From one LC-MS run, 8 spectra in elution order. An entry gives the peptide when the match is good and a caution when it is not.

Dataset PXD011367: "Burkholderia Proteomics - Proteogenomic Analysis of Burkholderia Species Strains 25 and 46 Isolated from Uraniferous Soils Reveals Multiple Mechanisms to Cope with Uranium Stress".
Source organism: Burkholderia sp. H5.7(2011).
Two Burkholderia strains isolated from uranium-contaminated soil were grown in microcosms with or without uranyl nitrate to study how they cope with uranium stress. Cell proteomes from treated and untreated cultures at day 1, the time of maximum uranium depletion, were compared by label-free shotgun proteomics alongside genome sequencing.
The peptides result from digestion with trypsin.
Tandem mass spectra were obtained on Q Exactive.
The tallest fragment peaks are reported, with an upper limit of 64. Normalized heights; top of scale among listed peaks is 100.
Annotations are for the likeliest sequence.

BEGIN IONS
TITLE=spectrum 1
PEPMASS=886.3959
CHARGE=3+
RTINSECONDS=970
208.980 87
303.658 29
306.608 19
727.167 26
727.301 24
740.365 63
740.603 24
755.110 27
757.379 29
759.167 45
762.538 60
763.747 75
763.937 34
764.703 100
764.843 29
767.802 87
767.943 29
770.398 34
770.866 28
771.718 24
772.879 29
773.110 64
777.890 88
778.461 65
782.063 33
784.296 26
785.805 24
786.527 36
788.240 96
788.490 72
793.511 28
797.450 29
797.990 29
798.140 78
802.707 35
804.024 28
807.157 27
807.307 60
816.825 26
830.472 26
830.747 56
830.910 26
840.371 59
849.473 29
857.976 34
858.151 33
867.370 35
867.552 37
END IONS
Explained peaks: -
Best match: none found

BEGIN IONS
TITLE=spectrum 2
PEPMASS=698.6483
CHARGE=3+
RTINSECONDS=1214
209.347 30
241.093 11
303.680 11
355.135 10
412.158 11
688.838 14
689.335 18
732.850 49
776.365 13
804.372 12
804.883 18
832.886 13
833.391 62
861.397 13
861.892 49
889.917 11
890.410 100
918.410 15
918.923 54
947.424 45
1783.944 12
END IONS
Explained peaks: -
Best match: not identified

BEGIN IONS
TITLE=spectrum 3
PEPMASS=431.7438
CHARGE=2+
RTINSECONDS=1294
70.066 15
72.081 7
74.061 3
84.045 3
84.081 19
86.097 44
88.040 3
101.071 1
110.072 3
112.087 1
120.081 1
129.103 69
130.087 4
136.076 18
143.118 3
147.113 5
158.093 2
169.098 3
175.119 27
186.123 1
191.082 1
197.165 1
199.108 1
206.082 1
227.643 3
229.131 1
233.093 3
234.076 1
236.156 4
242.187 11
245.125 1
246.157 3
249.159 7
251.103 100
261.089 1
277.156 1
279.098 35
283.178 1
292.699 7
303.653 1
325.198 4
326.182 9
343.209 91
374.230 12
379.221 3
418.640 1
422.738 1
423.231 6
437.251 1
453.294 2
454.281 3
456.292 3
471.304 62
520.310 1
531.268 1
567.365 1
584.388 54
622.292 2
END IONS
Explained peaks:
175.119: y1
246.157: y2
343.209: y3
471.304: y4
236.156: y4^2
584.388: y5
292.699: y5^2
374.230: y6^2
279.098: b2
158.093: y1-NH3
229.131: y2-NH3
325.198: y3-H2O
326.182: y3-NH3
453.294: y4-H2O
454.281: y4-NH3
227.643: y4-NH3^2
567.365: y5-NH3
261.089: b2-H2O
88.040: a1
251.103: a2
422.738: prec-H2O^2
423.231: prec-NH3^2
169.098: internal PA
242.187: internal LK
249.159: internal YL-CO
277.156: internal YL
70.066: Imm-P
84.081: Imm-K-NH3
86.097: Imm-L/I
112.087: Imm-R-NH3
136.076: Imm-Y
Best match: DYLKPAR (confident, 98%)
Monoisotopic mass: 861.4709 Da
Intensity explained: 81%

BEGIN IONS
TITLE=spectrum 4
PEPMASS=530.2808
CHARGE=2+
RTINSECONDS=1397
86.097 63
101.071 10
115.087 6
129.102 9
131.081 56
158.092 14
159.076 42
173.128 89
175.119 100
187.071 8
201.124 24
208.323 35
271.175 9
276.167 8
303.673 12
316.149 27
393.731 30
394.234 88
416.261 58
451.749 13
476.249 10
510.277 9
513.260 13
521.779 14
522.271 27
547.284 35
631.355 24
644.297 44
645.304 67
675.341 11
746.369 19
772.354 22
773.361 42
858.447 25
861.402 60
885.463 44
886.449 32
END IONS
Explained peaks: -
Best match: none found

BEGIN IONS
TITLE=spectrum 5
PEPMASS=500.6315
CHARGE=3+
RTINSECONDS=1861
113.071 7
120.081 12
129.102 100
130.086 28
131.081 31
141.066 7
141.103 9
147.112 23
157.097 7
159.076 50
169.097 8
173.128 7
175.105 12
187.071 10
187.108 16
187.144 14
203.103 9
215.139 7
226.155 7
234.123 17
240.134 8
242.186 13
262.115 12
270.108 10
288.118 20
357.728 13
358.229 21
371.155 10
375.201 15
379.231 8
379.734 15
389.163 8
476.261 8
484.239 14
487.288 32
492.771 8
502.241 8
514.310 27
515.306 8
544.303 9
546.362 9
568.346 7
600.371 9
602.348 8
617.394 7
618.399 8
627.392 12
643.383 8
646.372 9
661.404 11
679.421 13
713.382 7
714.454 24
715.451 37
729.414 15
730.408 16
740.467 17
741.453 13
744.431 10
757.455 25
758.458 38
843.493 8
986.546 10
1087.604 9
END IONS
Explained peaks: -
Best match: unknown

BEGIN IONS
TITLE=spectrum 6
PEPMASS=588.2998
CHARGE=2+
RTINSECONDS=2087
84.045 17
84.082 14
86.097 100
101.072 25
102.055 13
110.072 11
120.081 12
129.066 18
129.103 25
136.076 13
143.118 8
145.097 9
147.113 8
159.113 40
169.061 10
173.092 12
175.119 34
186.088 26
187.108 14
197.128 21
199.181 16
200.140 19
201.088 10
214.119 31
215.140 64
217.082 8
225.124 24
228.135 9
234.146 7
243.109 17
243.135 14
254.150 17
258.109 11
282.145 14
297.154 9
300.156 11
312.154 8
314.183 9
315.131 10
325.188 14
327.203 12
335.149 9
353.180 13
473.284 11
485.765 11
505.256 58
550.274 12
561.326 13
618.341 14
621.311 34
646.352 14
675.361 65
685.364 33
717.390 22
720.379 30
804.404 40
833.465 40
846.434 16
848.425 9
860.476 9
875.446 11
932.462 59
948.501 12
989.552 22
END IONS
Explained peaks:
175.119: y1
646.352: y6
717.390: y7
846.434: y8
217.082: b2
312.154: b3-H2O
84.045: Imm-E-H2O
86.097: Imm-L/I
102.055: Imm-E
Best match: DTLEATADAIR (fairly confident, 85%)
Monoisotopic mass: 1174.5830 Da
Intensity explained: 18%

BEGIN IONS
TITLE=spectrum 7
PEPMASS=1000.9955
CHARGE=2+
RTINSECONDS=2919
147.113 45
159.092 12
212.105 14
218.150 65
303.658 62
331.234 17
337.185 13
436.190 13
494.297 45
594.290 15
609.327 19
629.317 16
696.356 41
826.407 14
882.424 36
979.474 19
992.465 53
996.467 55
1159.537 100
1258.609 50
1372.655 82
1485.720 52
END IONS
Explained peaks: -
Best match: unidentified

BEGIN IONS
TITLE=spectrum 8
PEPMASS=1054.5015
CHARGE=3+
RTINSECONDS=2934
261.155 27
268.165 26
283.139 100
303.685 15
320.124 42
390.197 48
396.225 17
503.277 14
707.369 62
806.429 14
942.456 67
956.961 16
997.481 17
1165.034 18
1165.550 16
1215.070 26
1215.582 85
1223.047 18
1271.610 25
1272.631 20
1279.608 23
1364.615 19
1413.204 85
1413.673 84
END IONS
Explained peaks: -
Best match: unassigned